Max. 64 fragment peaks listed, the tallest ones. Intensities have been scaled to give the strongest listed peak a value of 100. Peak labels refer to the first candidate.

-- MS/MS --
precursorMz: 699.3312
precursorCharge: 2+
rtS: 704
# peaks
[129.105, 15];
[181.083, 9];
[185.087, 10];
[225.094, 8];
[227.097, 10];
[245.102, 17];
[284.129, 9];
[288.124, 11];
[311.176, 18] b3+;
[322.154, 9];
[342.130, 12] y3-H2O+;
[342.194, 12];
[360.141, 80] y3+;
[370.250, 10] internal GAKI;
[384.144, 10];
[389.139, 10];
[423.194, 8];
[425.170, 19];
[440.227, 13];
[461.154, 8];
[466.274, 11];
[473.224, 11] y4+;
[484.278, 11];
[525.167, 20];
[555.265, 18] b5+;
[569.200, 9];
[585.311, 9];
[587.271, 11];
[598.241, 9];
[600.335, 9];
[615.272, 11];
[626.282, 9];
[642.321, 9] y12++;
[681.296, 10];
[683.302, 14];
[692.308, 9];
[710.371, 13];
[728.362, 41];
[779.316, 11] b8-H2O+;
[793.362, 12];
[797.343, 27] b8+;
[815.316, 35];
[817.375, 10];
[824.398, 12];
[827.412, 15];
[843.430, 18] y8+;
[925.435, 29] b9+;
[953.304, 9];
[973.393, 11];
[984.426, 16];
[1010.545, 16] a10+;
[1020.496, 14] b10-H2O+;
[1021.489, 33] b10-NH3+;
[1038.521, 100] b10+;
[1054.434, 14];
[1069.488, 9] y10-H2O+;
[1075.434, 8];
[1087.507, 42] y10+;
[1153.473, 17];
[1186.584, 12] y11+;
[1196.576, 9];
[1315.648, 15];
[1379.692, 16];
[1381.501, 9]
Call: NPVDENGAKIPDE
Match probability: 99%
Alternative assignments: none in contention
Mods: none
Chemical formula: C58H92N16O24
Calculated mass: 1396.6470 Da
Mass error: +0.6 ppm
Protein: Mitochondrial import inner membrane translocase subunit TIM50 (TIMM50, Q3ZCQ8)
Position in protein: 89-101
Precursor neutral mass: 1396.648 Da

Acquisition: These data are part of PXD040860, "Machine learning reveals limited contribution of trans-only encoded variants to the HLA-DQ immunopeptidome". The sample originates from Homo sapiens. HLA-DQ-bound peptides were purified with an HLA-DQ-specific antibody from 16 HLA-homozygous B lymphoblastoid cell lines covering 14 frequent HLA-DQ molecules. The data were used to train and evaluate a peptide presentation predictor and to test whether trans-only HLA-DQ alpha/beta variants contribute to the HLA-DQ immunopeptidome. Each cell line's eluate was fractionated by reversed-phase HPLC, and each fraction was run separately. Experimental condition: run type: fraction series; strain: IHW09031; material: HLA-homozygous B lymphoblastoid cells; medium: RPMI with 15% fetal bovine serum and sodium pyruvate; extract: HLA-DQ-bound peptides (SPVL3 antibody affinity eluate); fraction: RP-HPLC fraction 17. Prep note: protease digestion skipped. Measured on TripleTOF 5600.